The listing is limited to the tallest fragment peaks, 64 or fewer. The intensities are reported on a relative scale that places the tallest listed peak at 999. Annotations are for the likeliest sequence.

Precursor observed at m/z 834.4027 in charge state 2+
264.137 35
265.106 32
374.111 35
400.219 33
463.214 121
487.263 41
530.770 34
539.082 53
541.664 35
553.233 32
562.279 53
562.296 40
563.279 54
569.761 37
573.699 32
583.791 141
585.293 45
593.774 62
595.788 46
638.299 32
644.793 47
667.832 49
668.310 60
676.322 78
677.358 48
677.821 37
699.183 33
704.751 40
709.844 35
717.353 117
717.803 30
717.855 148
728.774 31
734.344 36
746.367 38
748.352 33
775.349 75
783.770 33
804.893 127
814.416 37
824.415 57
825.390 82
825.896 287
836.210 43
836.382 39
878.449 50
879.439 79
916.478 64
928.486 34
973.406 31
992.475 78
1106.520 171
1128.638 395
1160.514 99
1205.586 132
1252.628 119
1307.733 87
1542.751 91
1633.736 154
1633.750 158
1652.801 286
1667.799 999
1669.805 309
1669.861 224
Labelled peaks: 400.219 [y4-NH3+] | 463.214 [b4+] | 562.296 [b5+] | 667.832 [y12++] | 676.322 [b6+] | 677.358 [y6+] | 717.353 [y13++] | 717.855 [y13++ isotope] | 746.367 [y7-H2O+] | 825.390 [precursor-H2O++] | 825.896 [precursor-NH3++] | 878.449 [y8+] | 992.475 [y9+] | 1106.520 [y10+] | 1205.586 [y11+] | 1667.799 [precursor+]
ID: AYVEVNNNSM[Oxidation]LNVGK
Confidence: confident, 99%
Not ruled out: -
Mods: oxidation on M10
Calculated monoisotopic mass: 1666.7985 Da
Precursor mass error: -4.6 ppm
Bond coverage: 7 of 14
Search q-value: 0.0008
Cleavage: one end was not made by the enzyme

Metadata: Enzyme: trypsin. How were the spectra acquired? On timsTOF Pro, using CID.